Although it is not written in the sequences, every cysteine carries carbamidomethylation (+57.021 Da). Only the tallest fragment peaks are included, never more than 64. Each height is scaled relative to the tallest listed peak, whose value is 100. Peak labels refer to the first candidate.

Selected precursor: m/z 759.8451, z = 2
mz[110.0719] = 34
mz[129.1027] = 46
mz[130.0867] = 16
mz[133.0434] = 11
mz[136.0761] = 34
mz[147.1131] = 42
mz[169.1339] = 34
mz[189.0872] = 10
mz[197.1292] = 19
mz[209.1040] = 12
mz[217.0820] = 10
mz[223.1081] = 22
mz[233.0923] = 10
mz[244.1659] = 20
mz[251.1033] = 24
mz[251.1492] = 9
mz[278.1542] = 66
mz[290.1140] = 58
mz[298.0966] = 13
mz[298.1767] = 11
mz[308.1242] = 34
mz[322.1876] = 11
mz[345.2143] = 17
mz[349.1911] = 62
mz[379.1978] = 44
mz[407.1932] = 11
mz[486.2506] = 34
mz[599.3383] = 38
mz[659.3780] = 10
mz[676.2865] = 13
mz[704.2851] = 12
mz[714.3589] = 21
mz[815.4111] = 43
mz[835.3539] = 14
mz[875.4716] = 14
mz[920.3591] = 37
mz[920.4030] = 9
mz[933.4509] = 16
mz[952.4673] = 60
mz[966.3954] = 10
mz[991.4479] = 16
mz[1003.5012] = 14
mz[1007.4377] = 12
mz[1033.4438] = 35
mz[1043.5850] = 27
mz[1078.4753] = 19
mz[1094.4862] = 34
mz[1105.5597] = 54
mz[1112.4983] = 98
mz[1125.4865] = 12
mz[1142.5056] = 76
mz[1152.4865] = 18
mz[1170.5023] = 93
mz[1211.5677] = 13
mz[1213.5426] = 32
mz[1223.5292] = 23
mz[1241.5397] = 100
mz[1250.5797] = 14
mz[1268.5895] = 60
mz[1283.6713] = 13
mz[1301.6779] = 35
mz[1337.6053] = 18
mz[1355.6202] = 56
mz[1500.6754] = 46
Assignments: 147.1131: y1 +K | 278.1542: y2 +M | 349.1911: y3 +A | 486.2506: y4 +H | 599.3383: y5 +L | 714.3589: y6 +D | 815.4111: y7 +T | 952.4673: y8 +H | 1112.4983: y9 +C | 1211.5677: y10 +V | 1268.5895: y11 +G | 1355.6202: y12 +S | 251.1033: b2 +YS | 308.1242: b3 +G | 407.1932: b4 +V | 704.2851: b6 +CH | 920.3591: b8 +TD | 1033.4438: b9 +L | 1170.5023: b10 +H | 1241.5397: b11 +A | 129.1027: y1-H2O | 130.0867: y1-NH3 | 1094.4862: y9-H2O | 1250.5797: y11-H2O | 1337.6053: y12-H2O | 233.0923: b2-H2O | 290.1140: b3-H2O | 1152.4865: b10-H2O | 1223.5292: b11-H2O | 223.1081: a2 | 379.1978: a4 | 676.2865: a6 | 1142.5056: a10 | 1213.5426: a11 | 189.0872: int(TD-CO) | 209.1040: int(HA) | 217.0820: int(TD) | 251.1492: int(LH) | 298.0966: int(CH) | 322.1876: int(LHA) | 110.0719: imm H | 133.0434: imm C(cam) | 136.0761: imm Y
Putative peptide: YSGVCHTDLHAMK
Estimated confidence: very strong, 99%
Could also be: none
PTMs: only the fixed ones | Formula: C64H99N19O20S2 | Theoretical neutral mass: 1517.6755 Da | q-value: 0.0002

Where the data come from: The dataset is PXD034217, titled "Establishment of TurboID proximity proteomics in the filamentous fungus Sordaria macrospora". Sample from Sordaria macrospora. Experimental condition: material: mycelium; medium: Sordaria Westergaard's medium with 50 nM biotin and 40 mg/L arginine; time: 4 days growth; treatment: biotin boost 10 µM, 30 min; extract: biotin affinity purification (Strep-Tactin). Enzyme: trypsin. For these measurements the instrument was Q Exactive HF. Note that fragments of known charge are reported as if singly charged.